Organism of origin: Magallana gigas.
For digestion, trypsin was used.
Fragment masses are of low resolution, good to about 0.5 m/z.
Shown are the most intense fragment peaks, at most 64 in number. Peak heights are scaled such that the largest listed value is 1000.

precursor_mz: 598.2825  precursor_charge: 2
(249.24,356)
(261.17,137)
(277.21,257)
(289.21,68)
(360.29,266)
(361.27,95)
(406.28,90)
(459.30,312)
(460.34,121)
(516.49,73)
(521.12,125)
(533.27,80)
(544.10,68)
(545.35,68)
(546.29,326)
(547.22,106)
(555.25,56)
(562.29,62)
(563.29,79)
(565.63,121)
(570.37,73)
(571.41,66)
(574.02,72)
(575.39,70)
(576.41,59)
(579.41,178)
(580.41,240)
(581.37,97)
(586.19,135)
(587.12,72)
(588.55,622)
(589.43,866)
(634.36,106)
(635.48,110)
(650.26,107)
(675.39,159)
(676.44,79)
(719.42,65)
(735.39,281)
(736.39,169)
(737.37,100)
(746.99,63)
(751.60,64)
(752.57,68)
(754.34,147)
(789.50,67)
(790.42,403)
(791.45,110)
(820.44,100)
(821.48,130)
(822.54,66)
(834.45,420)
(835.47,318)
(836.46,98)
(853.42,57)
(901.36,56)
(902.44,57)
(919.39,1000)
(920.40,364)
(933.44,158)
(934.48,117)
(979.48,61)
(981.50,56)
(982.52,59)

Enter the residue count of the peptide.
Residue count: 10.

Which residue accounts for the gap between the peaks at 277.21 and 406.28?
Gap of 129.07 observed, consistent with residue mass 129.04 for glutamate (E).

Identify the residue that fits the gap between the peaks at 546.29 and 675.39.
Gap 129.10: glutamate (E), residue mass 129.04.

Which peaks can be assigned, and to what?
249.24 -> a2 | 277.21 -> b2 | 289.21 -> y2 | 406.28 -> b3 | 459.30 -> y4 | 460.34 -> y4 isotope | 521.12 -> b4 | 546.29 -> y5 | 547.22 -> y5 isotope | 589.43 -> prec-H2O++ | 650.26 -> b5 | 675.39 -> y6 | 676.44 -> y6 isotope | 719.42 -> b6-H2O | 737.37 -> b6 | 790.42 -> y7 | 791.45 -> y7 isotope | 901.36 -> y8-H2O | 902.44 -> y8-NH3 | 919.39 -> y8 | 920.40 -> y8 isotope

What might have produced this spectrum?
1. YLEDESGLNR (prob. 0.99)